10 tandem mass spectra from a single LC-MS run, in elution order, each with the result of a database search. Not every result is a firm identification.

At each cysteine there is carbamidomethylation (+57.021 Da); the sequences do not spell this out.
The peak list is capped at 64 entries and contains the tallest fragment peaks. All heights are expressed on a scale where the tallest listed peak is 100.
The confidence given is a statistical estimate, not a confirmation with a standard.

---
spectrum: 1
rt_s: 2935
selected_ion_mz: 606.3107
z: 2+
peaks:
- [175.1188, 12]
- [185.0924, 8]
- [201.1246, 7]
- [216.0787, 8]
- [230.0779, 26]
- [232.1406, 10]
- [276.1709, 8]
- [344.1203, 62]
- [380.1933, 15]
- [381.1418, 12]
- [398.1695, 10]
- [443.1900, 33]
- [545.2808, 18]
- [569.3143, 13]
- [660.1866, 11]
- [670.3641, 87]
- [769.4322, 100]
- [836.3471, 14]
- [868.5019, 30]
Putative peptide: N[Deamidated]NNVVTSIHGR, probability 70% / NN[Deamidated]NVVTSIHGR, probability 25%
Too few site-determining ions to place the modification firmly.
Species: Pseudomonas aeruginosa
Annotated peaks (best match): 175.12 (y1); 201.12 (int. VT); 230.08 (b2); 232.14 (y2); 344.12 (b3); 443.19 (b4); 569.31 (y5); 670.36 (y6); 769.43 (y7); 868.50 (y8)

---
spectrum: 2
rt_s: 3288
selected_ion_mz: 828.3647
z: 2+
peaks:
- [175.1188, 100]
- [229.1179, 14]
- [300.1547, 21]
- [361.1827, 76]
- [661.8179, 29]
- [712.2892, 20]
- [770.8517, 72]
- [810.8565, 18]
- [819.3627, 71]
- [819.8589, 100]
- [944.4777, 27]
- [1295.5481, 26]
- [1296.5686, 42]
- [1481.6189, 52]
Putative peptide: DLALQSANGSNSDADR and a sodium ion in place of a proton (+21.982 Da), position not fixed by the fragments, probability 40%
Annotated peaks: 175.12 (y1); 229.12 (b2); 300.15 (b3); 361.18 (y3); 770.85 (y15++); 819.36 (prec-H2O++); 819.86 (prec-NH3++); 1295.55 (b13); 1481.62 (b15)

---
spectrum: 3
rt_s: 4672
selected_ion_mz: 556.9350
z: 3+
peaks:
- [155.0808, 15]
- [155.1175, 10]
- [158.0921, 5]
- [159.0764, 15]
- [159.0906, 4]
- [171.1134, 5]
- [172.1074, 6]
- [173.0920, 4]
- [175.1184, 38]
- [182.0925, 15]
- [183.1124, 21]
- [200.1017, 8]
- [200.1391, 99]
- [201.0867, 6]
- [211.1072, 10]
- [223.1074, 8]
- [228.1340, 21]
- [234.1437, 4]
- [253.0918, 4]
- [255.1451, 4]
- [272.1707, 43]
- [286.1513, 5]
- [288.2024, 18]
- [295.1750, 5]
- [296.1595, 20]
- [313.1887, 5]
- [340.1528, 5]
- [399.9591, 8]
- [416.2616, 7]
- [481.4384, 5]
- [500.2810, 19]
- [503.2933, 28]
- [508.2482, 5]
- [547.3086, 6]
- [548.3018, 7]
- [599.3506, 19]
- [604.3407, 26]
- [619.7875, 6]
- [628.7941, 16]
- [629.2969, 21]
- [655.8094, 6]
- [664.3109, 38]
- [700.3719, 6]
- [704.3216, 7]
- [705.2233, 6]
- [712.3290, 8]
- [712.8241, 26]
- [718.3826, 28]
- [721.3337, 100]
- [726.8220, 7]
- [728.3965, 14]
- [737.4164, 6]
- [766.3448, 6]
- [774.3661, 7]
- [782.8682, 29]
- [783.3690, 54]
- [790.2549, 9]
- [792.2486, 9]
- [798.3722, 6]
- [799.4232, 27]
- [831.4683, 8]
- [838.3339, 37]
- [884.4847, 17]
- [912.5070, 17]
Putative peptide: NLNASSNDLNTSLQR and a sodium ion in place of a proton (+21.982 Da), position not fixed by the fragments, probability 90%
Species: Pseudomonas aeruginosa
Annotated peaks: 158.09 (y1-NH3); 159.08 (int. AS); 175.12 (y1); 200.14 (a2); 211.11 (b2-NH3); 228.13 (b2); 286.15 (y2-NH3); 416.26 (y3); 503.29 (y4); 604.34 (y5); 619.79 (y11-H2O++); 628.79 (y11++); 629.30 (y11++ iso1); 664.31 (y12++); 700.37 (y6-H2O); 712.33 (y13-H2O++); 712.82 (y13-NH3++); 718.38 (y6); 721.33 (y13++); 831.47 (y7); 838.33 (b8)

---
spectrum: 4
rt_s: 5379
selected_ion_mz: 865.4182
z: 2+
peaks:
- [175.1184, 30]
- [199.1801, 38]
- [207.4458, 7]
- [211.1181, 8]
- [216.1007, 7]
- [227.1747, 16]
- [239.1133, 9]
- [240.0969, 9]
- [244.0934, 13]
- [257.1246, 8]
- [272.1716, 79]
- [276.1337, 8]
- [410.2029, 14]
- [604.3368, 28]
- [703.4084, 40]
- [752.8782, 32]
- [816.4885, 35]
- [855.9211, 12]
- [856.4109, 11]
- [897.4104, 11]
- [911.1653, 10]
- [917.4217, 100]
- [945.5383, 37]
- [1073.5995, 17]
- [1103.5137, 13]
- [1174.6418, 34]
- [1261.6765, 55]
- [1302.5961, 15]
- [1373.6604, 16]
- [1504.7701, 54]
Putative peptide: QQVAAQWPQANGSMGR at M+1, probability 90%
Mods: none; Formula: C72H113N25O23S; Intensity explained: 31%; Species: Pseudomonas aeruginosa; Order taken from the database: A5-Q6, P8-G15
Annotated peaks: 175.12 (y1); 239.11 (b2-H2O); 240.10 (b2-NH3); 257.12 (b2); 410.20 (b4-NH3); 855.92 (prec-H2O++); 856.41 (prec-NH3++); 917.42 (y9); 1103.51 (y10); 1302.60 (y12); 1373.66 (y13)

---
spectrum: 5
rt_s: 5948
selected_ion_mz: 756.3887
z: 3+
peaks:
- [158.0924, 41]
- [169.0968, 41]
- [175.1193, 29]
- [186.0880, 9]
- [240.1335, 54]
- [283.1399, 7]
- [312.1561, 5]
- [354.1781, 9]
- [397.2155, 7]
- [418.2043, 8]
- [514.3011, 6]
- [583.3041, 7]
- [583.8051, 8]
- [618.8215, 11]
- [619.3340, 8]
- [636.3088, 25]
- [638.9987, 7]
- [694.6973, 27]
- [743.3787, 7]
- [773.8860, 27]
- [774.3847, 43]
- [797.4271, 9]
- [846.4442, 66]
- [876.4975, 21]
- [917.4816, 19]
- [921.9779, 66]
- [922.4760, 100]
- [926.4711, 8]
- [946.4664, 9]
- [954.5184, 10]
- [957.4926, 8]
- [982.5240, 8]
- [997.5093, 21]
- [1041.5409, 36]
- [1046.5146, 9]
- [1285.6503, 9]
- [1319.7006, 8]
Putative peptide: no peptide assigned

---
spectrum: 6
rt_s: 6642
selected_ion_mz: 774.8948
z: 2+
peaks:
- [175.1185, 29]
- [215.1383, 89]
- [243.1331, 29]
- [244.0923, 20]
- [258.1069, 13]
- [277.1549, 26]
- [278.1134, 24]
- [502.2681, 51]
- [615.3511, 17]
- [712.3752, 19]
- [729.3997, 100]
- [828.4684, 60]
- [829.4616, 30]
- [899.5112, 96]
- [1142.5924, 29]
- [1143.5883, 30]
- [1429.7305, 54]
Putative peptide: ELYNEAVNLNNVR at M+1, probability 99%
Mods: none; Formula: C66H106N20O23; Intensity explained: 86%; Species: Pseudomonas aeruginosa; Order taken from the database: E1-L2, N4-E5, N10-V12
Annotated peaks: 175.12 (y1); 215.14 (a2); 243.13 (b2); 244.09 (int. NE); 277.15 (int. LY); 278.11 (int. YN); 502.27 (y4); 615.35 (y5); 712.38 (y6-NH3); 729.40 (y6); 828.47 (y7); 899.51 (y8); 1142.59 (y10); 1143.59 (y10 iso1)

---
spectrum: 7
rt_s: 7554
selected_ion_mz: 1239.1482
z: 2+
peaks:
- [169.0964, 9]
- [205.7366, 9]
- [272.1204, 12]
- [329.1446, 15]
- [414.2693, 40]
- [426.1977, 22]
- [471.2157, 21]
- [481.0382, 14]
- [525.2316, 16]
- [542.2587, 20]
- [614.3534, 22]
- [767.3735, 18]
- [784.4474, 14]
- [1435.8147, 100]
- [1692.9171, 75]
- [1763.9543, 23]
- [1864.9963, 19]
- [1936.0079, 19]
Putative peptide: AAQEAAATAGAEPAVVADVAVAEPVAK, probability 90%
Mods: none; Formula: C107H177N29O38; Intensity explained: 88%; Species: Pseudomonas aeruginosa; Order taken from the database: A1-A5, G10-E12, P13-V19, A20-V21, A22-E23, P24-K27
Annotated peaks: 169.10 (int. PA); 329.14 (int. AQE); 414.27 (y4); 471.22 (b5); 525.23 (b6-NH3); 542.26 (b6); 614.35 (y6); 767.37 (b9-H2O); 784.45 (y8); 1435.81 (y15); 1692.92 (y18); 1763.95 (y19); 1865.00 (y20); 1936.01 (y21)

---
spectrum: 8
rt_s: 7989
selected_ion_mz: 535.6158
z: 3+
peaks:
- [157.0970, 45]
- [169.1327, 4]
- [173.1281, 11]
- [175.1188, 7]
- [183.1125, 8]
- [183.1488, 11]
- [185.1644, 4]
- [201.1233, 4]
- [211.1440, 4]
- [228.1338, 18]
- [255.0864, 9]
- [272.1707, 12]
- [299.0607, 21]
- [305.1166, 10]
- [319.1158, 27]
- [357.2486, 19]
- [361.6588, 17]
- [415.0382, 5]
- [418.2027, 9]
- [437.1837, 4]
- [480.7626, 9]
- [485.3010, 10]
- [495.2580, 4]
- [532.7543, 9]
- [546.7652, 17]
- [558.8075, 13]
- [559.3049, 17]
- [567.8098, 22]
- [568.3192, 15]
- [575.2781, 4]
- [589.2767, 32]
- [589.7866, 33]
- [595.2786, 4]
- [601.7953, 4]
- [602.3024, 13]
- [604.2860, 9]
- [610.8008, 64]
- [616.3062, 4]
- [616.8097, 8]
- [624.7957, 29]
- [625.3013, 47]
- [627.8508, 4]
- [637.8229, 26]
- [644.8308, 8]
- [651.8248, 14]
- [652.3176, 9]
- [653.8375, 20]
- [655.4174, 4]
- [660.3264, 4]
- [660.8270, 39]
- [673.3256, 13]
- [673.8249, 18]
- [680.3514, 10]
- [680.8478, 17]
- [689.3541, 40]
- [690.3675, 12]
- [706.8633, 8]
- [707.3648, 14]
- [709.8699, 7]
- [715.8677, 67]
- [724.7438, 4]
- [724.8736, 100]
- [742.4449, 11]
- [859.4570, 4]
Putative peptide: GVAAGDQLISGIGAPIK and a calcium ion in place of two protons (+37.947 Da), position not fixed by the fragments, probability 25%
Annotated peaks: 157.10 (b2); 228.13 (b3); 357.25 (y3); 616.81 (y12-NH3++); 644.83 (y13-H2O++); 653.84 (y13++); 655.42 (y7); 680.35 (y14-H2O++); 680.85 (y14-NH3++); 689.35 (y14++); 715.87 (y15-H2O++); 724.87 (y15++); 742.44 (y8)

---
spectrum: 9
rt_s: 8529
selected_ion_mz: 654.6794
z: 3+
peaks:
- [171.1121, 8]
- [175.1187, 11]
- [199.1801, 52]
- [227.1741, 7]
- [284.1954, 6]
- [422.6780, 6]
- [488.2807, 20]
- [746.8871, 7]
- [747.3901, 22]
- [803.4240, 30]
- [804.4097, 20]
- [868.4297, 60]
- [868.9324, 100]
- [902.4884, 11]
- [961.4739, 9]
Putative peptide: LIGADGQQVGVVSIDEAIR and a sodium ion in place of a proton (+21.982 Da), position not fixed by the fragments, probability 40%
Annotated peaks: 171.11 (int. IG); 175.12 (y1); 199.18 (a2); 227.17 (b2); 284.20 (b3); 488.28 (y4); 803.42 (y7); 804.41 (y15++); 868.43 (y17++); 868.93 (y17++ iso1); 902.49 (y8); 961.47 (b10)

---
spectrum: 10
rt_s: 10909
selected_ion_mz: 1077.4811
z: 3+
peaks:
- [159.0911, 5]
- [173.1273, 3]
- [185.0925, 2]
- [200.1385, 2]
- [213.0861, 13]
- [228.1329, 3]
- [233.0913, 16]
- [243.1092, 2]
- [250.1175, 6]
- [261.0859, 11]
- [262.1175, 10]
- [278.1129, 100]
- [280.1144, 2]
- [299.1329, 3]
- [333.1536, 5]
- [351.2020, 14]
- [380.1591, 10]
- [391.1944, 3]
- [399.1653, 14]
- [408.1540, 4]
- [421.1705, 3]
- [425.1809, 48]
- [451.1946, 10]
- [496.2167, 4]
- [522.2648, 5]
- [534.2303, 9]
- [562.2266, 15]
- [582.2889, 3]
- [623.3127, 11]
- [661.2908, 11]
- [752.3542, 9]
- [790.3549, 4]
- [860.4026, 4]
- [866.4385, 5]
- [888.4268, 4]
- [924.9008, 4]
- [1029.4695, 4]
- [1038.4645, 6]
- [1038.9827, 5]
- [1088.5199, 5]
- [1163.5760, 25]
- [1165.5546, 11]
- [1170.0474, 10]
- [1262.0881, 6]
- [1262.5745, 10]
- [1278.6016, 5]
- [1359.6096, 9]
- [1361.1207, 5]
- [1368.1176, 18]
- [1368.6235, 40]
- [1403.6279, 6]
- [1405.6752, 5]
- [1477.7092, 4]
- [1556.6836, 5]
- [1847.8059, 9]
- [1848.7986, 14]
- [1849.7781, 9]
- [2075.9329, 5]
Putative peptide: YNFAPDWYVQVGAYEQNPSNLETGNGFK with a sodium ion in place of a proton (+21.982 Da); the site is not settled, probability 40%
Annotated peaks: 159.09 (imm W); 185.09 (int. PS); 200.14 (int. VQ-CO); 213.09 (int. PD); 228.13 (int. VQ); 243.11 (int. QN); 250.12 (a2); 261.09 (b2-NH3); 262.12 (int. NF); 278.11 (b2); 299.13 (int. NPS); 333.15 (int. NFA); 351.20 (y3); 391.19 (int. YVQ); 399.17 (int. PDW); 408.15 (b3-NH3); 425.18 (b3); 496.22 (b4); 522.26 (y5); 562.23 (int. PDWY); 582.29 (y11++); 623.31 (y6); 752.35 (y7); 1029.47 (y19-NH3++); 1163.58 (y11); 1262.09 (y22++); 1359.61 (y24-NH3++); 1368.12 (y24++); 1368.62 (y24++ iso1); 1403.63 (y25++); 1405.68 (y13); 1556.68 (y14); 1847.81 (y17); 1848.80 (y17 iso1)

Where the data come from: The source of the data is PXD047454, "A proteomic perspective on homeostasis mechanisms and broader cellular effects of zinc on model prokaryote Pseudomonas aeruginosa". The specimen is from Pseudomonas aeruginosa PAO1. The sample: material: cells; medium: M9 minimal medium; time: 16 h (mid-log phase). The digesting enzyme was trypsin. The instrument used was Q Exactive.